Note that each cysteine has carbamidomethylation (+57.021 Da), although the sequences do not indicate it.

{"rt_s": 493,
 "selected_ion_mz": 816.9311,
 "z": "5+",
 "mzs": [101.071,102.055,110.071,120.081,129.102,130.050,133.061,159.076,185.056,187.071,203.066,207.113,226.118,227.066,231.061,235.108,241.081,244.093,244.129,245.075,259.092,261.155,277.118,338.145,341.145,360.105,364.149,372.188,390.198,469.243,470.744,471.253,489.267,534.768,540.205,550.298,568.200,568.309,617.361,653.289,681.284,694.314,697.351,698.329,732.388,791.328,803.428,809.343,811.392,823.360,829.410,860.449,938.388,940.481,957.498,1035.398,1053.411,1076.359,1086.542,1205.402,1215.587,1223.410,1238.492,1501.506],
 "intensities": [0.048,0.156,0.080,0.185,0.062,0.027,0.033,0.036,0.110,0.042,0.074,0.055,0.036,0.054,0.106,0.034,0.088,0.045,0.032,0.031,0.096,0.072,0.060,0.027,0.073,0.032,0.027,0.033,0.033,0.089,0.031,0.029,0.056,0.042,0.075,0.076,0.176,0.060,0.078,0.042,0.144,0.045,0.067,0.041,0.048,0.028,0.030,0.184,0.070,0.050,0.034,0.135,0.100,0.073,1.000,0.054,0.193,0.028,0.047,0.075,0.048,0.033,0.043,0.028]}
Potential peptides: {"DDEAHLQEDQGEEECFHDCSASFEEEPGADKVENK": "very strong"}
Intensity explained: 86%; Bond coverage: 19 of 34; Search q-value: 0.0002; Precursor neutral mass: 4079.619 Da
Annotated peaks: 261.155 y2; 390.198 y3; 489.267 y4; 617.361 y5; 732.388 y6; 803.428 y7; 860.449 y8; 957.498 y9; 1086.542 y10; 1215.587 y11; 231.061 b2; 360.105 b3; 568.200 b5; 681.284 b6; 341.145 b6^2+; 809.343 b7; 938.388 b8; 1053.411 b9; 1238.492 b11; 1035.398 b17^2+; 129.102 y1-18; 244.129 y2-17; 372.188 y3-18; 471.253 y4-18; 940.481 y9-17; 470.744 y9-17^2+; 534.768 y10-18^2+; 791.328 b7-18; 203.066 a2; 540.205 a5; 653.289 a6; 159.076 SA internal; 187.071 GE internal; 207.113 SF-28 internal; 226.118 PGA internal; 227.066 DE-18 internal; 235.108 SF internal; 241.081 EE-18 internal; 244.093 DQ internal; 245.075 DE internal; 259.092 EE internal; 277.118 FE internal; 338.145 EAH internal; 364.149 SFE internal; 469.243 PGADK internal; 568.309 PGADKV internal; 101.071 immonium Q; 102.055 immonium E; 110.071 immonium H; 120.081 immonium F

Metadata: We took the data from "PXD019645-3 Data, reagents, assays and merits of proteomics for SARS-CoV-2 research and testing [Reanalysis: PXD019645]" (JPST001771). The sample: material: cells. Protein cleavage by trypsin. Run on Orbitrap Fusion Lumos.